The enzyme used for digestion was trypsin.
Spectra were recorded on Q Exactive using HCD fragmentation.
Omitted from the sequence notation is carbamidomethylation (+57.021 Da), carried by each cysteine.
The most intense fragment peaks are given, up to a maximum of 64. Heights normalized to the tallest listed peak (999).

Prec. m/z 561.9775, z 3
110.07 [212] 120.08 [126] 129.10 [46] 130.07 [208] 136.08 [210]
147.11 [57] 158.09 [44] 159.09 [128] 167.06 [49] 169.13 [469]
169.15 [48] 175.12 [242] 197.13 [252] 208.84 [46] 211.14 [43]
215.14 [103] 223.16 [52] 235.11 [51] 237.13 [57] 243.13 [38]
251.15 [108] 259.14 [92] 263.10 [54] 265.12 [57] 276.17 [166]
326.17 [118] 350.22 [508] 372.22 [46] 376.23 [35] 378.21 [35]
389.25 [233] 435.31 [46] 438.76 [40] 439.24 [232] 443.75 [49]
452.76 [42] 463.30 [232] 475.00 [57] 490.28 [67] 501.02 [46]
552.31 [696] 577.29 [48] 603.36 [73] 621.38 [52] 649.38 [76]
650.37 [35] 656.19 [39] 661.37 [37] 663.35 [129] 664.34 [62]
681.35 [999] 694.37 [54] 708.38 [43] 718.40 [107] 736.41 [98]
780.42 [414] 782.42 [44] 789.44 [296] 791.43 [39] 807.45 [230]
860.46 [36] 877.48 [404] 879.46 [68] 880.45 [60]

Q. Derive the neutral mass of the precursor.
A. Subtract 1.00728 from the m/z and multiply the result by 3: 1682.911 Da.

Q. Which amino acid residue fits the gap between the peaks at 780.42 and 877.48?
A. The separation is 97.06, consistent with proline (P) at residue mass 97.05.

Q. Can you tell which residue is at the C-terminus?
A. Arginine, written R.

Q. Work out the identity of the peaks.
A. 175.12: y1+ | 276.17: y2+ | 389.25: y3+ | 552.31: y4+ | 681.35: y5+ | 780.42: y6+ | 877.48: y7+ | 439.24: y7++ | 350.22: b3+ | 463.30: b4+ | 649.38: b5+ | 736.41: b6+ | 807.45: b7+ | 452.76: b8++ | 158.09: y1-NH3+ | 259.14: y2-NH3+ | 372.22: y3-NH3+ | 663.35: y5-H2O+ | 718.40: b6-H2O+ | 789.44: b7-H2O+ | 443.75: b8-H2O++ | 435.31: a4+ | 621.38: a5+ | 169.13: int PV-CO | 197.13: int PV | 215.14: int LT | 223.16: int HI-CO | 237.13: int VH | 251.15: int HI | 326.17: int PVE | 110.07: Imm-H | 136.08: Imm-Y | 159.09: Imm-W

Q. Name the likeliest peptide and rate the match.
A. LVHIWSAPVEYLTR
Conf.: 99%

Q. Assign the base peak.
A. The signal at m/z 681.35 corresponds to y5+, namely the last 5 residues (EYLTR), charge 1+.